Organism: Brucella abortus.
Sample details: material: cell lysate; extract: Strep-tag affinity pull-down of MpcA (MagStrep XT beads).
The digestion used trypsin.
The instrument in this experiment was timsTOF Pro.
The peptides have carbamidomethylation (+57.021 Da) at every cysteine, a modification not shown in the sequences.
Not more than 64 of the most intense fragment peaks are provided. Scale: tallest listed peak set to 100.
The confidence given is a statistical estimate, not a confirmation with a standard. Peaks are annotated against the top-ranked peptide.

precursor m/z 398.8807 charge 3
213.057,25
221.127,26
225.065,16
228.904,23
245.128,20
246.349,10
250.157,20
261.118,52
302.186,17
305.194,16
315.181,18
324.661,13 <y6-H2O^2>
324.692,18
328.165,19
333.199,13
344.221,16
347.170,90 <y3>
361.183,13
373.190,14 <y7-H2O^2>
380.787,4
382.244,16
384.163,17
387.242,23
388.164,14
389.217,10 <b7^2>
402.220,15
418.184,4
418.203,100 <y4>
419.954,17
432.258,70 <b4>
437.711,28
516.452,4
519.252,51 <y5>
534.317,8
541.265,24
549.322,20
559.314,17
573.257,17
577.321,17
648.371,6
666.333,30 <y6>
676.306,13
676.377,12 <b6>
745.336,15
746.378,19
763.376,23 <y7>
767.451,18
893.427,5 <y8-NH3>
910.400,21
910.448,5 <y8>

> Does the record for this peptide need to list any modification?
Yes, it bears deamidation on N9.

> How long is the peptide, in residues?
11 amino acid residues.

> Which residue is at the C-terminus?
Arginine (R).

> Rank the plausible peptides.
VGKFPFTAN(deam)GR
Confidence in the match: 0.90

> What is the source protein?
Dihydrolipoyl dehydrogenase (lpdA-2, Q57AY0), residues 377 to 387.

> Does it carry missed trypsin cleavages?
1 missed, following K3.